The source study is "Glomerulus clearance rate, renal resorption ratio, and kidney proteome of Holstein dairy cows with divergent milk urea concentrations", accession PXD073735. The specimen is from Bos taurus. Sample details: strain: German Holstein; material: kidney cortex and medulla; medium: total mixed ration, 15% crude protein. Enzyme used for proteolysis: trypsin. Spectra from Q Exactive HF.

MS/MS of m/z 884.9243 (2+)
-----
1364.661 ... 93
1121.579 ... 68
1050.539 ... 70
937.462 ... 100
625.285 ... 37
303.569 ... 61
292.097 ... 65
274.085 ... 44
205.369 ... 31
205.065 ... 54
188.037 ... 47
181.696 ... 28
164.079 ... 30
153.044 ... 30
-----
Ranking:
1. GM[+15.9949]SIDQALAQLEFSDK 0.90
Modified residues: oxidation on M2; Calculated mass: 1767.8349 Da; Precursor mass error: -0.5 ppm; Intensity explained: 70%; Backbone bonds with an ion: 7 of 15; Protein match: Large ribosomal subunit protein uL22m (MRPL22, Q3SZX5); Location: 88-103; Organism: Bos taurus
Assignments:
-----
1364.661 ... 93 y12
1121.579 ... 68 y10
1050.539 ... 70 y9
937.462 ... 100 y8
625.285 ... 37 y5
303.569 ... 61 ?
292.097 ... 65 b3
274.085 ... 44 b3-H2O
205.369 ... 31 ?
205.065 ... 54 b2
188.037 ... 47 ?
181.696 ... 28 ?
164.079 ... 30 ?
153.044 ... 30 ?
-----